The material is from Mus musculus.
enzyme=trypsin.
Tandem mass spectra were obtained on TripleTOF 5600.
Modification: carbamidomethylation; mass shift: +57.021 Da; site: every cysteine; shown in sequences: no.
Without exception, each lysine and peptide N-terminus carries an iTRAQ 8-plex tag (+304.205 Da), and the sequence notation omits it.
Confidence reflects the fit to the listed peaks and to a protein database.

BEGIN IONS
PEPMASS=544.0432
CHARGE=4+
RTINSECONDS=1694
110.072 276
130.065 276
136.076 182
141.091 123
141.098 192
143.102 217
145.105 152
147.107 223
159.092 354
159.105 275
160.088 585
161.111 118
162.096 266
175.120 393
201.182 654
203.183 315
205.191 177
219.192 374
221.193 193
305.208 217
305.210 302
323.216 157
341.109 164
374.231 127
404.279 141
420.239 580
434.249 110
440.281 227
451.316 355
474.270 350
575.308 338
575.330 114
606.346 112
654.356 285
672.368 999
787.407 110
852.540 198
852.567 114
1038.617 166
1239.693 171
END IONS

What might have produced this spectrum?
DKWSNFDPTGLER (0.99)

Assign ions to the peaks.
y1 (175.12); y4 (474.27); y5 (575.31); y6 (672.37); b1 (420.24); b2 (852.54); b3 (1038.62); b5 (1239.69); y6-H2O (654.36); imm(W) (159.09); whole tag (305.21)

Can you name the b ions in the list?
b1, b2, b3 and b5.

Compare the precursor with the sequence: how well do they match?
Referenced to the computed m/z of 544.0429, the error is +0.6 ppm.

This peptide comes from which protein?
ATPase family AAA domain-containing protein 3A (Atad3a, Q925I1), residues 44 to 56.